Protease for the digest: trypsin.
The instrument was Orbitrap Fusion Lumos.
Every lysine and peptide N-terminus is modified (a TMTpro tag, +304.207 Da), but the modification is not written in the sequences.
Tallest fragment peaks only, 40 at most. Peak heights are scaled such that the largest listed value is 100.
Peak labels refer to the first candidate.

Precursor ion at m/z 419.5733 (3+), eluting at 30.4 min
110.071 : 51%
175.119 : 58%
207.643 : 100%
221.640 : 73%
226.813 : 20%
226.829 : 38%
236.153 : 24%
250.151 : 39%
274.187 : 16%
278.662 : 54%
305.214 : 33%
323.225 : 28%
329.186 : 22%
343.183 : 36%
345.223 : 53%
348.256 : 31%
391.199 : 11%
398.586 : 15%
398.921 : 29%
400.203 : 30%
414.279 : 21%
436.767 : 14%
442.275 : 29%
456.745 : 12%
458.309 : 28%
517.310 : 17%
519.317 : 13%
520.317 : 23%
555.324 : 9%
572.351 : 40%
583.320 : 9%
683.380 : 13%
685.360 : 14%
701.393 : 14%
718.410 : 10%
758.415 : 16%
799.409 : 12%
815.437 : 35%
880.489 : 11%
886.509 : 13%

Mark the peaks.
175.119 -> y1 +R, 274.187 -> y2 +V, 345.223 -> y3 +A, 458.309 -> y4 +L, 572.351 -> y5 +N, 701.393 -> y6 +E, 758.415 -> y7 +G, 815.437 -> y8 +G, 442.275 -> b1 +H, 221.640 -> b1^2+, 250.151 -> b2^2+ +G, 278.662 -> b3^2+ +G, 685.360 -> b4 +E, 343.183 -> b4^2+, 799.409 -> b5 +N, 400.203 -> b5^2+, 456.745 -> b6^2+ +L, 555.324 -> y5-NH3, 683.380 -> y6-H2O, 391.199 -> b5-H2O^2+, 414.279 -> a1, 110.071 -> imm. H, 305.214 -> cleaved tag

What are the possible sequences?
{"HGGENLAVR": "99%"}